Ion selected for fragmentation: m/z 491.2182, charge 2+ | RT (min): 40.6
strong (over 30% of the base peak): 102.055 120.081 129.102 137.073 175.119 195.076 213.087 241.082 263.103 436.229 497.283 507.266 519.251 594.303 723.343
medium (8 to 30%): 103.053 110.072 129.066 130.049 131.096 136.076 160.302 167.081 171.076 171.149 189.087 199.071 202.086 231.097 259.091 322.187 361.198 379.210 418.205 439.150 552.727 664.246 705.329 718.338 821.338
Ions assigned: y1 (175.119), y2 (322.187), y3 (436.229), y4 (507.266), y5 (594.303), y6 (723.343), b2 (259.091), y6-H2O (705.329), b2-H2O (241.082), a1 (102.055), a2 (231.097), imm(F) (120.081)
Best match: EEESANFR
Match probability: 0.99
Molecular formula: C40H60N12O17 | Calculated mass: 980.4199 Da | Precursor mass error: +1.9 ppm | Intensity explained: 47% | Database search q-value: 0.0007 | Measured neutral mass: 980.422 Da | Residues whose order the peaks leave open: none

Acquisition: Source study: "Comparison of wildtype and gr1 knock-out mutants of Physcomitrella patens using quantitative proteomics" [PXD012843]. This one is from Physcomitrium patens. Experimental condition: material: protonema; treatment: high light; time: 1 h; mixed genotypes: wild type background (plastid roGFP2 sensor line) and gr1 knockout. The digestion used trypsin. Tandem mass spectra were obtained on Q Exactive by means of HCD fragmentation.